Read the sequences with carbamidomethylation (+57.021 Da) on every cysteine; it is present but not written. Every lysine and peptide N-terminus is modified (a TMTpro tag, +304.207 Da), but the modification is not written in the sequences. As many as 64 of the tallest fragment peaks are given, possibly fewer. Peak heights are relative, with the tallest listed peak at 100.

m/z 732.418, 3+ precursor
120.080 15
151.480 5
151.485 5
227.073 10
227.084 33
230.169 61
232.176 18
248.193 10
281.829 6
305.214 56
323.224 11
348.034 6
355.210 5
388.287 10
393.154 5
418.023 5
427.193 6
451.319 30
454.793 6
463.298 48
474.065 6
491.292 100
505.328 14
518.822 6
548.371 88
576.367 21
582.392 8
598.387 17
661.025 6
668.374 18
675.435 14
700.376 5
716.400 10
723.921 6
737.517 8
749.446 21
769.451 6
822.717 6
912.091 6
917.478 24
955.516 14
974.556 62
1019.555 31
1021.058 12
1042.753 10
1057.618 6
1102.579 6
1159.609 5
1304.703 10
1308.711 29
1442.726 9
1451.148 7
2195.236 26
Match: KGNQGFGEGNFK
P(correct): 90%
Next best: none in contention
Mods: only the fixed ones | Molecular formula: C80[13C]21H158N20[15N]6O27 | Calculated mass: 2194.2316 Da | Precursor neutral mass: 2194.232 Da | Residues the ladder does not order: G2-N3, G7-E8, G9-N10
Assigned peaks: imm F = 120.080, cleaved tag = 305.214, y1 = 451.319, b3 2+ = 454.793, b4 2+ = 518.822, y2 = 598.387, b1 = 737.517, y4 = 769.451, y6 = 955.516, y7 = 1102.579, y8 = 1159.609, parent = 2195.236

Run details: Digestion of the proteins employed trypsin. Source instrument: Orbitrap Exploris 480. Fragments with a clear isotope pattern were recalculated as singly charged ions.